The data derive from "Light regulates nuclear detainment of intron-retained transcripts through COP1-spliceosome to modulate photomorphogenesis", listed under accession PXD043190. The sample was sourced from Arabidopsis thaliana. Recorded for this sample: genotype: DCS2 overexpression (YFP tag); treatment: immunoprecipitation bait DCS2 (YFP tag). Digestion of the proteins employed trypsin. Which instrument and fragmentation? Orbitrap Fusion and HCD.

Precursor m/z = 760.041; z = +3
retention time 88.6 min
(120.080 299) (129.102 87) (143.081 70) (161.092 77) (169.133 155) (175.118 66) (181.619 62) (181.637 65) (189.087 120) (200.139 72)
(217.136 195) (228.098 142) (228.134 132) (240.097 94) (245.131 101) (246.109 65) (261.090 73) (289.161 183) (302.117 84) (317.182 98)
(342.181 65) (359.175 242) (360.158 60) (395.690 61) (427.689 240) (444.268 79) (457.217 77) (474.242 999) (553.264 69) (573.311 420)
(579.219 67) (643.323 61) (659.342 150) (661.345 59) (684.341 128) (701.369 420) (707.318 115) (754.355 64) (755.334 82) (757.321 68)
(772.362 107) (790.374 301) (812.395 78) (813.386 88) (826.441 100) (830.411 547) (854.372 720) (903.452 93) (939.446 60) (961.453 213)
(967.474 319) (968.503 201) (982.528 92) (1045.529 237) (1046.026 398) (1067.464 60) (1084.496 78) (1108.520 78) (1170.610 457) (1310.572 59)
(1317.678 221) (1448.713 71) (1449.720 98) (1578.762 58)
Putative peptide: STGVGTRPVISDFMEQVGQGGR - 0.90
Mods: none
Calculated monoisotopic mass: 2277.1172 Da
Cleavages seen: 13 of 21
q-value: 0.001
Precursor neutral mass: 2277.101 Da
Cleavage: one end was not made by the enzyme
Fragment matches:
  175.118 y1
  289.161 y3
  474.242 y5
  573.311 y6
  701.369 y7
  830.411 y8
  961.453 y9
  1108.520 y10
  1310.572 y12
  967.474 y18^2
  1045.529 y20^2
  189.087 b2
  246.109 b3
  659.342 b7
  1170.610 b12
  1317.678 b13
  1448.713 b14
  457.217 y5-NH3
  684.341 y7-NH3
  812.395 y8-H2O
  813.386 y8-NH3
  228.098 b3-H2O
  161.092 a2
  200.139 QV-CO internal
  228.134 QV internal
  261.090 ME internal
  120.080 Imm-F
  1046.026 y20^2+i
  1449.720 b14+i